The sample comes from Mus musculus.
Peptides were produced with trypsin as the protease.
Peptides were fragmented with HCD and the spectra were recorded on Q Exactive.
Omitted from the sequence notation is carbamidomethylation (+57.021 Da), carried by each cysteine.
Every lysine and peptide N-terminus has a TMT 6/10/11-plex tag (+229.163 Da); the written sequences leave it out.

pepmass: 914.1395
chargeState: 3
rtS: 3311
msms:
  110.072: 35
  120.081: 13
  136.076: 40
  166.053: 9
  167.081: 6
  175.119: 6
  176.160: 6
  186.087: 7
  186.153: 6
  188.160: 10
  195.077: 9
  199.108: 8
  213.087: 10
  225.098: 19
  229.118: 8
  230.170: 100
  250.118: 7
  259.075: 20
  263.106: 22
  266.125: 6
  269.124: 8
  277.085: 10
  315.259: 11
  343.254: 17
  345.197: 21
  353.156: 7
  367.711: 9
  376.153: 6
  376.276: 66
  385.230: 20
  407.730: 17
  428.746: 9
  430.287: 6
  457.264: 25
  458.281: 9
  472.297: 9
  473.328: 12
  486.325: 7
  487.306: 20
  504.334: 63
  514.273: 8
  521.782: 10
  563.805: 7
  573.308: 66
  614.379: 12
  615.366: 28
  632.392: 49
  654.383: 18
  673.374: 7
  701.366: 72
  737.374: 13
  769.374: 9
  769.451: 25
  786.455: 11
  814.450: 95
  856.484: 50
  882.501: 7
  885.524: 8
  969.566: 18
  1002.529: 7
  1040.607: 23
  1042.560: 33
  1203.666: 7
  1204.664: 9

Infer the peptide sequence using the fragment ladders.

The precursor, m/z 914.1395 with charge state 3+, has neutral mass 2739.397 Da.

y fragments, read from the C-terminus, starting with one water and one proton (19.018):
y1 376.276: +357.258 = K(+229.16)
y2 504.334: +128.058 = Q
y3 632.392: +128.058 = Q
y4 769.451: +137.059 = H
y5 856.484: +87.033 = S
y6 969.566: +113.082 = L/I
y7 1040.607: +71.041 = A
y8 1203.666: +163.059 = Y
MH+ exceeds the last y ion by 1536.74, corresponding to unidentified residues

b series from the N-terminal end, starting value H+ (1.007):
b1 345.197: +344.190 = D with the terminal +229.16
b2 458.281: +113.084 = L/I
b3 573.308: +115.027 = D
b4 701.366: +128.058 = Q
b5 814.450: +113.084 = L/I
b7 1042.560: +228.110 = possibly D + L/I, or E + V, or M + P (order not shown)

Across the two ladders, b 1042.560 to the complement of y 1203.666: 495.19 = unidentified residues

These steps get as far as DLDQL<gap 228.110><gap 495.19>YALSHQQK, leaving the gaps open. L stands for leucine or isoleucine, which have the same mass.

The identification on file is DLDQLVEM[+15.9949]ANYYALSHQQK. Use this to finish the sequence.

228.110 = VE (calculated 228.111)
495.19 = M[+15.9949]ANY (calculated 495.179)
Its calculated mass is 2739.394 Da, and the precursor gives 2739.397.

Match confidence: high
Fragment assignments: [(376.276, "y1 +K"), (504.334, "y2 +Q"), (632.392, "y3 +Q"), (769.451, "y4 +H"), (385.230, "y4²⁺"), (856.484, "y5 +S"), (428.746, "y5²⁺"), (969.566, "y6 +L"), (1040.607, "y7 +A"), (1203.666, "y8 +Y"), (345.197, "b1 +D"), (458.281, "b2 +L"), (573.308, "b3 +D"), (701.366, "b4 +Q"), (814.450, "b5 +L"), (1042.560, "b7 +VE"), (486.325, "y2-H2O"), (487.306, "y2-NH3"), (614.379, "y3-H2O"), (615.366, "y3-NH3"), (430.287, "a2"), (673.374, "a4"), (786.455, "a5"), (186.087, "internal AN"), (225.098, "internal SH"), (229.118, "internal LD"), (259.075, "internal EM[+15.9949]-H2O"), (266.125, "internal HQ"), (277.085, "internal EM[+15.9949]"), (353.156, "internal SHQ"), (376.153, "internal VEM[+15.9949]"), (110.072, "Imm-H"), (136.076, "Imm-Y"), (230.170, "intact tag"), (1204.664, "y8 iso1")]